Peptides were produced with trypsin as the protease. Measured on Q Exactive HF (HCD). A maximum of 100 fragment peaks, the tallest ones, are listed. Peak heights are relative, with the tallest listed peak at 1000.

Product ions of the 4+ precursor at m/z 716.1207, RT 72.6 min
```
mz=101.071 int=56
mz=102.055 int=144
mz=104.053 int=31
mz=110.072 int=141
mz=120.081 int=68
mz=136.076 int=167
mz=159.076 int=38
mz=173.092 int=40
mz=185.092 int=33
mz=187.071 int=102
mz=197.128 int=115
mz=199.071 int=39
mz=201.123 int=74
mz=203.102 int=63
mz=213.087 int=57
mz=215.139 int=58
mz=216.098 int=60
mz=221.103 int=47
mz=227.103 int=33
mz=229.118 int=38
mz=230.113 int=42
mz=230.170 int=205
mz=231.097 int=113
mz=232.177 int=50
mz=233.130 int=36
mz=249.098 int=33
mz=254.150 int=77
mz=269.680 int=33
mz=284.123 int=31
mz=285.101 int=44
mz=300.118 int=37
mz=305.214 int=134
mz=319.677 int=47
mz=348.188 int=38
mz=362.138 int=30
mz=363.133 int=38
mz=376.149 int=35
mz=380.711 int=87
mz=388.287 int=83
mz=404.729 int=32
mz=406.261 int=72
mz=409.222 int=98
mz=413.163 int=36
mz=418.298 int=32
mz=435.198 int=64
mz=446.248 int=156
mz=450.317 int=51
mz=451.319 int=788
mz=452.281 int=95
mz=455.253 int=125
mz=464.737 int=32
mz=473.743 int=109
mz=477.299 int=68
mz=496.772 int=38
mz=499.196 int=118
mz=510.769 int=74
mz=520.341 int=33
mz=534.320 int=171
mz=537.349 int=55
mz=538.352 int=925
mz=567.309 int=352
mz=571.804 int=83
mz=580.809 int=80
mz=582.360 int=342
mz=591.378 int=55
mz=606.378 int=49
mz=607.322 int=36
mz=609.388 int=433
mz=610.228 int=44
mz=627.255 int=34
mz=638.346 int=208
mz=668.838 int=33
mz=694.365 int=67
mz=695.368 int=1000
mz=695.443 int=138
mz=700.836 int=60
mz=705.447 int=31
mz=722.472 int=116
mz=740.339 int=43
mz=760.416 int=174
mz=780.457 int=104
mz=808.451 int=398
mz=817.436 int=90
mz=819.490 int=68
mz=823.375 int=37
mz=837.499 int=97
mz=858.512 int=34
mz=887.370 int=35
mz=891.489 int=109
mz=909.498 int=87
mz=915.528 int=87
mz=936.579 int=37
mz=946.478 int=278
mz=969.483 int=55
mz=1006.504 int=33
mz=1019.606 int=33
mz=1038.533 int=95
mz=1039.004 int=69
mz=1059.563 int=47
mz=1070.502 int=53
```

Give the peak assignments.
451.319 [y1 +K(+304.21)]; 538.352 [y2 +S]; 269.680 [y2(2+)]; 609.388 [y3 +A]; 722.472 [y4 +L]; 837.499 [y5 +D]; 452.281 [b1 +(+304.21)-F]; 567.309 [b2 +D]; 638.346 [b3 +A]; 695.368 [b4 +G]; 808.451 [b5 +L]; 909.498 [b6 +T]; 1038.533 [b7 +E]; 1070.502 [b16(2+)]; 520.341 [y2-18]; 591.378 [y3-18]; 705.447 [y4-17]; 819.490 [y5-18]; 1019.606 [y7-64]; 891.489 [b6-18]; 780.457 [a5]; 159.076 [internal AS]; 187.071 [internal DA]; 197.128 [internal LT-18]; 201.123 [internal DL-28]; 203.102 [internal TE-28]; 213.087 [internal TE-18]; 215.139 [internal LT]; 216.098 [internal SQ]; 229.118 [internal DL]; 231.097 [internal TE]; 285.101 [internal HM(+15.99)]; 362.138 [internal M(+15.99)VD]; 363.133 [internal SQM(+15.99)]; 413.163 [internal QHM(+15.99)]; 499.196 [internal HM(+15.99)VD]; 101.071 [imm. Q]; 102.055 [imm. E]; 104.053 [imm. M]; 110.072 [imm. H]; 120.081 [imm. F]; 305.214 [whole tag]

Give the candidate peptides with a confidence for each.
(+304.21)-FDAGLTESQM(+15.99)IQHM(+15.99)VDLASK(+304.21) - 99%

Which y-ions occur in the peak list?
y1, y2, y3, y4 and y5.

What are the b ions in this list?
b1, b2, b3, b4, b5, b6, b7 and b16.

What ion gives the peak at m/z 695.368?
For m/z 695.368, the assignment is b4: the first 4 residues (FDAG), charge 1+.

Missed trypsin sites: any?
Zero.